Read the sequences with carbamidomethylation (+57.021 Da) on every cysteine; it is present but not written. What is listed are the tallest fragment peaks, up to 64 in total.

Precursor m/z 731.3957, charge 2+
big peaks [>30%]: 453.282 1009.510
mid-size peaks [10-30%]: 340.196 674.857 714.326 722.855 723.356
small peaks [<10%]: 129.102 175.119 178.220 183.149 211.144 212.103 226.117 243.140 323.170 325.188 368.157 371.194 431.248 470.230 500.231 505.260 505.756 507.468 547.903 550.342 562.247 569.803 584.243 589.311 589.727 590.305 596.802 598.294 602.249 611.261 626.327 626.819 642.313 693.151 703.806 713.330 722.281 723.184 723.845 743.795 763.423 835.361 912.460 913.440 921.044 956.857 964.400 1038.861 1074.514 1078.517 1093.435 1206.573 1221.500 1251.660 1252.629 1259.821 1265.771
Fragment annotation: 175.119 is y1 +R, 589.311 is y5, 912.460 is y8 +PPE, 1009.510 is y9 +P, 505.260 is y9²⁺, 1251.660 is y11 +NK, 626.327 is y11²⁺, 674.857 is y12²⁺ +P, 211.144 is b2 +IP, 325.188 is b3 +N, 453.282 is b4 +K, 550.342 is b5 +P, 183.149 is a2, 212.103 is PN internal, 340.196 is PNK internal
Proposed sequence: IPNKPPPEYPGPR
Match confidence: very high, 99%
PTMs: none; Monoisotopic mass: 1460.7776 Da; Error: -0.5 ppm; Matched intensity: 50%

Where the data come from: Experimental condition: run type: standard. The peptide ions were fragmented by HCD. Material: synthetic peptides.